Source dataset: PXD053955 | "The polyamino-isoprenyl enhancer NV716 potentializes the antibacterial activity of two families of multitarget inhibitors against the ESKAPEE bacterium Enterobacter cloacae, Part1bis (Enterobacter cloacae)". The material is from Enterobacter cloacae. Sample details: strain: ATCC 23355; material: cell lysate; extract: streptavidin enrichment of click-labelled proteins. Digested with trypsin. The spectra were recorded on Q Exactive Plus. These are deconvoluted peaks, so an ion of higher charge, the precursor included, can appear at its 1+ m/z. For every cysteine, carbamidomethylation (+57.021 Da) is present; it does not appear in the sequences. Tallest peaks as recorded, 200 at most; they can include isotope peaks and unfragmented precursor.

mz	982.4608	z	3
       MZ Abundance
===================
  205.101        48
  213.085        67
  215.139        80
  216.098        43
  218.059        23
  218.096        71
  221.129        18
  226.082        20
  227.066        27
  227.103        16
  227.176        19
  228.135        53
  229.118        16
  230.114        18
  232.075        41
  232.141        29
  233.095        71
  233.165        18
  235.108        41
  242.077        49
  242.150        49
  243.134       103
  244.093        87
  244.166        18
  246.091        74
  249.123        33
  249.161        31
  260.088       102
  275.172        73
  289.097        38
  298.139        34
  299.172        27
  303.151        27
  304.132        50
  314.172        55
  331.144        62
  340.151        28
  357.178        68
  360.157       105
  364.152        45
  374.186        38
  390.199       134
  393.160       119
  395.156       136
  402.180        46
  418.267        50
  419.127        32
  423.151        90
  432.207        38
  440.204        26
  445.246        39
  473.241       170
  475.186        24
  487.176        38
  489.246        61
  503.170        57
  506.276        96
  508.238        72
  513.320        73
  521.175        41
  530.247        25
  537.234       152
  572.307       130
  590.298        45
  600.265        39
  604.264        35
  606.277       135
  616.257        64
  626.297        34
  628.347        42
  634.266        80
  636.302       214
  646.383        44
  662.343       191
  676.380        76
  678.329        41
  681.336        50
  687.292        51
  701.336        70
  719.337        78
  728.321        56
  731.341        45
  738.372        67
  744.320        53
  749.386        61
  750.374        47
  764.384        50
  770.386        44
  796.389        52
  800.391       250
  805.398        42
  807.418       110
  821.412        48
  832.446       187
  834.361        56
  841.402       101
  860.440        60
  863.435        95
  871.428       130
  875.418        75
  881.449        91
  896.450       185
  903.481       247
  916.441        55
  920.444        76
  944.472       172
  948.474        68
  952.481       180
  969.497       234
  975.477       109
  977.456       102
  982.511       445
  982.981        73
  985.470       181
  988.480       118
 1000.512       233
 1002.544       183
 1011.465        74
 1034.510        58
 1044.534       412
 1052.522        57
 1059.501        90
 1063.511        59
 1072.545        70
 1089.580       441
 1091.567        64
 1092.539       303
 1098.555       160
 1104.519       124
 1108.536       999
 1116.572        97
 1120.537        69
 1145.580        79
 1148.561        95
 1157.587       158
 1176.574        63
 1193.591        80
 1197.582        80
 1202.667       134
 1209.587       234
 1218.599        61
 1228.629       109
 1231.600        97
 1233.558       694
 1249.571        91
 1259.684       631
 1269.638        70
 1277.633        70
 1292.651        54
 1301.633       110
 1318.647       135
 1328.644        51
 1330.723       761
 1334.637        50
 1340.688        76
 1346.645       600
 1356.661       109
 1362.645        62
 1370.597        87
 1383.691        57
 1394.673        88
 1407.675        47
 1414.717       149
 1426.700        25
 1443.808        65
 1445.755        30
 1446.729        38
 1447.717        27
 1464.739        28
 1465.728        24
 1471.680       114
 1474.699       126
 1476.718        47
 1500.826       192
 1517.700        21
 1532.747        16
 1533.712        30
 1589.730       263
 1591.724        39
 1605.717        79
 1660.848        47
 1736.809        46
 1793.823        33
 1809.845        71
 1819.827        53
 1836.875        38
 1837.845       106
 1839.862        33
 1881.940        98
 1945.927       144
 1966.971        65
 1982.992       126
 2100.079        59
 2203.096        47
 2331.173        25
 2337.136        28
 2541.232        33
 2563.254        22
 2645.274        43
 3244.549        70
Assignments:
218.10 → a2
244.09 → int(N(deam)GA)
246.09 → b2
275.17 → y3
357.18 → int(LQD)
360.16 → int(PDF)
364.15 → int(DFT)
390.20 → y4
393.16 → b3
473.24 → int(PDFI)
537.23 → y5
572.31 → y6-CH4SO
636.30 → y6
662.34 → b5
749.39 → y7
832.45 → a7
860.44 → b7
896.45 → y8
975.48 → b8
1044.53 → y10-CH4SO
1104.52 → b9
1108.54 → y10
1145.58 → y11-CH4SO
1209.59 → y11
1233.56 → b10
1292.65 → y12-CH4SO
1318.65 → a11
1328.64 → b11-H2O
1346.65 → b11
1356.66 → y12
1407.68 → y13-CH4SO
1471.68 → y13
1474.70 → b12
1589.73 → b13
1736.81 → b14
1809.85 → a15
1819.83 → b15-H2O
1837.85 → b15
Potential peptides:
#1 NMFIRPTDEELQDFTPDFIVM(ox)N(deam)GAK - almost certain
Modifications: oxidation on M21 and deamidation on N22; Calculated mass: 2944.3623 Da; Precursor mass error: -0.6 ppm; Intensity explained: 33%; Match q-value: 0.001; Organism: Enterobacter cloacae; Precursor neutral mass: 2944.361 Da; Residues whose order the peaks leave open: N1-M2, I4-R5, P6-T7, P16-D17, G23-K25